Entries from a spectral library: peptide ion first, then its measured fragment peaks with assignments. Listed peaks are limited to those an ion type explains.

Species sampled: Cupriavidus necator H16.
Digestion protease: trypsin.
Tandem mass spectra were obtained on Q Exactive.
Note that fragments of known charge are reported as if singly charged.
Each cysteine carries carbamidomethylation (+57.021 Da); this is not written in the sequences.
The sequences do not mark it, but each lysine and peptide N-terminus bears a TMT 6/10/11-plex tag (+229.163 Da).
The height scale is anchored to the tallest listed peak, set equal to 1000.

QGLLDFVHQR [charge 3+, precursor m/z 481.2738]
110.072: 561 = imm H, 112.088: 70 = imm R-NH3, 120.082: 728 = imm F,
158.093: 106 = y1-NH3, 175.120: 694 = y1, 220.623: 250 = y3²⁺,
230.172: 1000 = intact tag, 286.152: 89 = y2-NH3, 303.179: 210 = y2,
358.231: 198 = b1, 415.251: 738 = b2, 423.212: 74 = y3-NH3,
440.239: 494 = y3, 500.342: 228 = a3, 528.337: 564 = b3,
539.307: 287 = y4, 641.421: 71 = b4, 686.376: 229 = y5,
756.448: 576 = b5, 801.403: 229 = y6, 875.521: 43 = a6,
903.516: 92 = b6, 914.486: 43 = y7
Match probability: 0.99

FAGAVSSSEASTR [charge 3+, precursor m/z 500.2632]
102.056: 76 = imm E, 112.088: 42 = imm R-NH3, 120.082: 40 = imm F,
143.119: 43 = internal AV-CO, 147.077: 72 = internal SS-CO, 157.062: 56 = internal SS-H2O,
158.093: 73 = y1-NH3, 159.077: 15 = internal AS, 159.114: 18 = internal VS-CO,
169.098: 31 = internal VS-H2O, 171.078: 34 = internal ST-H2O, 171.114: 15 = internal AV,
175.073: 50 = internal SS, 175.120: 211 = y1, 187.109: 32 = internal VS,
189.088: 69 = internal ST, 199.073: 33 = internal SE-H2O, 217.083: 51 = internal SE,
230.172: 301 = intact tag, 259.142: 56 = y2-NH3, 270.110: 21 = internal SEA-H2O,
276.168: 41 = y2, 288.121: 26 = internal SEA, 346.174: 46 = y3-NH3,
349.245: 33 = a1, 363.201: 129 = y3, 377.241: 90 = b1,
417.210: 18 = y4-NH3, 420.284: 14 = a2, 434.238: 333 = y4,
448.278: 103 = b2, 505.299: 500 = b3, 545.270: 43 = y5-H2O,
548.342: 271 = a4, 563.281: 162 = y5, 576.337: 1000 = b4,
632.299: 22 = y6-H2O, 647.411: 53 = a5, 650.312: 222 = y6,
675.405: 198 = b5, 719.335: 27 = y7-H2O, 737.344: 160 = y7,
744.427: 88 = b6-H2O, 762.439: 81 = b6, 806.366: 47 = y8-H2O,
824.377: 246 = y8, 831.458: 22 = b7-H2O
Match probability: 0.99

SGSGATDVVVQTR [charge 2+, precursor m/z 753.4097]
101.072: 13 = imm Q, 112.088: 16 = imm R-NH3, 158.093: 36 = y1-NH3,
175.120: 105 = y1, 230.171: 154 = intact tag, 259.141: 31 = y2-NH3,
276.169: 11 = y2, 289.208: 28 = a1, 317.203: 37 = b1,
374.224: 20 = b2, 387.199: 19 = y3-NH3, 433.264: 13 = a3,
461.255: 24 = b3, 503.296: 11 = y4, 518.278: 18 = b4,
589.318: 38 = b5, 602.367: 11 = y5, 690.360: 26 = b6,
701.432: 144 = y6, 805.390: 200 = b7, 876.464: 10 = a8,
904.459: 121 = b8, 917.510: 15 = y8, 1003.527: 72 = b9,
1045.565: 19 = y10, 1102.600: 35 = b10, 1132.601: 12 = y11,
1189.617: 49 = y12, 1505.818: 1000 = precursor
Match probability: 0.99

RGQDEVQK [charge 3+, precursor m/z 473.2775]
101.072: 39 = imm Q, 102.056: 56 = imm E, 112.088: 20 = imm R-NH3,
193.641: 24 = b1²⁺, 230.171: 232 = intact tag, 244.159: 29 = y2-NH3²⁺,
277.667: 14 = b3-NH3²⁺, 376.277: 186 = y1, 426.267: 23 = b2-NH3,
443.295: 24 = b2, 467.276: 16 = precursor-H2O³⁺, 486.328: 14 = y2-H2O,
487.309: 99 = y2-NH3, 504.336: 195 = y2, 543.360: 38 = a3,
554.326: 42 = b3-NH3, 571.354: 36 = b3, 603.404: 72 = y3,
669.353: 123 = b4-NH3, 686.381: 582 = b4, 714.436: 16 = y4-H2O,
732.446: 73 = y4, 787.429: 93 = a5, 798.396: 85 = b5-NH3,
815.424: 275 = b5, 886.497: 48 = a6, 897.462: 16 = b6-NH3,
914.492: 77 = b6, 1014.539: 11 = y7-H2O, 1014.558: 22 = a7,
1042.548: 69 = b7, 1417.823: 1000 = precursor
Match probability: 0.99